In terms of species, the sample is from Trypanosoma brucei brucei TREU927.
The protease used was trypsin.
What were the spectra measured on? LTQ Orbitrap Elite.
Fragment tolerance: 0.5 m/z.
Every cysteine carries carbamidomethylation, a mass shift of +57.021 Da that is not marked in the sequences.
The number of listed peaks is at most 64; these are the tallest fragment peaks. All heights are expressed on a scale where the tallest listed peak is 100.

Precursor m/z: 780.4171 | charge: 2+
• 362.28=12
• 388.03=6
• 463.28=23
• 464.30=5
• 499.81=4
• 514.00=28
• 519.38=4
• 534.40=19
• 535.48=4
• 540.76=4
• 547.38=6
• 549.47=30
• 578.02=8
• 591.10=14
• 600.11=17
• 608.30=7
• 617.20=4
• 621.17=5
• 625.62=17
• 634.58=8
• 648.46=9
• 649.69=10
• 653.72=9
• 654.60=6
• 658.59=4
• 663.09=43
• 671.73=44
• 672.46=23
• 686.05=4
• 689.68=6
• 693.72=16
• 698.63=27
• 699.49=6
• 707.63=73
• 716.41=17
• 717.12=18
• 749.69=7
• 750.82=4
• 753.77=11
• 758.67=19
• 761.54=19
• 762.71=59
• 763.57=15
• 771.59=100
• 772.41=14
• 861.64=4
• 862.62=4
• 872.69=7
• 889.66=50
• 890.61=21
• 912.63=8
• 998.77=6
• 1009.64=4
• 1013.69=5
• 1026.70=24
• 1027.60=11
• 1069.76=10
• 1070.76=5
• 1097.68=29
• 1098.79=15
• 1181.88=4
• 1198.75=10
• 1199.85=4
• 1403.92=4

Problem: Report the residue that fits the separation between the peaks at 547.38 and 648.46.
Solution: A difference of 101.08 is observed; it matches threonine (T), residue mass 101.05.

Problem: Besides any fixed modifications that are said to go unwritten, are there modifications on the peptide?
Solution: Modifications to report: none.

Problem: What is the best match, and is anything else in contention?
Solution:
#1 RQVYTLQHATSGAK (confidence 0.99)

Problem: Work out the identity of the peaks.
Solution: 362.28 y4; 463.28 y5; 464.30 y5 isotope; 514.00 b8 2+; 519.38 a4; 534.40 y6; 535.48 y6 isotope; 547.38 b4; 549.47 b9 2+; 600.11 b10 2+; 648.46 b5; 663.09 b12-H2O 2+; 671.73 y7; 707.63 b13 2+; 761.54 b6; 771.59 parent-H2O 2+; 861.64 a7; 872.69 b7-NH3; 889.66 b7; 890.61 b7 isotope; 912.63 y9; 1009.64 b8-NH3; 1013.69 y10; 1026.70 b8; 1027.60 b8 isotope; 1069.76 a9; 1097.68 b9; 1098.79 b9 isotope; 1181.88 b10-NH3; 1198.75 b10; 1199.85 b10 isotope; 1403.92 y13